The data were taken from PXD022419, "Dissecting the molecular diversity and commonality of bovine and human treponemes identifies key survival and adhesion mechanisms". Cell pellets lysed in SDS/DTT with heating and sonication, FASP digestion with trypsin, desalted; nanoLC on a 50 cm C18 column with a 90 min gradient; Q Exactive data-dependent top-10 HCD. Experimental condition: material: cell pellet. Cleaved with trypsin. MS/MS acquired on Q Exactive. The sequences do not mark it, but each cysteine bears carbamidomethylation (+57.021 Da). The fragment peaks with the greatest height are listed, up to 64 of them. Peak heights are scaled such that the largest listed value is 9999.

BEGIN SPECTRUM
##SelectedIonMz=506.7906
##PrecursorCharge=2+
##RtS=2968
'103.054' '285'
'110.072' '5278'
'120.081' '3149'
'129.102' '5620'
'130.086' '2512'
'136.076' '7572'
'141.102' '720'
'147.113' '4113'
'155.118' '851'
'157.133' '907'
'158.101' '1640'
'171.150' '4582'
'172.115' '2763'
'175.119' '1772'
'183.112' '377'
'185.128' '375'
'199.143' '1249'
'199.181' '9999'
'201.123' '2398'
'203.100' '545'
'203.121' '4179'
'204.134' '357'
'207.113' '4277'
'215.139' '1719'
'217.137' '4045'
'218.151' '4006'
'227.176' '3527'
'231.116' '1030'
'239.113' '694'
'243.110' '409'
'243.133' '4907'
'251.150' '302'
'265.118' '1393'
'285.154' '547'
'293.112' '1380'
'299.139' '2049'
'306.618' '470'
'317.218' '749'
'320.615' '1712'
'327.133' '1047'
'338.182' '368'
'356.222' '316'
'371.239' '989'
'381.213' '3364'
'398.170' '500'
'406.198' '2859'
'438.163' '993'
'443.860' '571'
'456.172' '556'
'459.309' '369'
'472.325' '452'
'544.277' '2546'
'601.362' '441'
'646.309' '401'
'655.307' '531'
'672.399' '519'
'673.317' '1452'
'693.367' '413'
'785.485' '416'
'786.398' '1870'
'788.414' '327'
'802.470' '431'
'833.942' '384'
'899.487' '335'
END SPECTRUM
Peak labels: 147.113 y1 +K, 218.151 y2 +A, 381.213 y3 +Y, 544.277 y4 +Y, 673.317 y5 +E, 786.398 y6 +I, 899.487 y7 +L, 227.176 b2 +LL, 129.102 y1-H2O, 130.086 y1-NH3, 201.123 y2-NH3, 655.307 y5-H2O, 199.181 a2, 398.170 int YYA, 406.198 int IEY, 136.076 Imm-Y
Leading candidate: LLIEYYAK [secure, 99%]
Calculated mass: 1011.5641 Da | Precursor mass error: +2.5 ppm | Explained intensity: 46% | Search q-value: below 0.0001 | Stretches of unproven order: none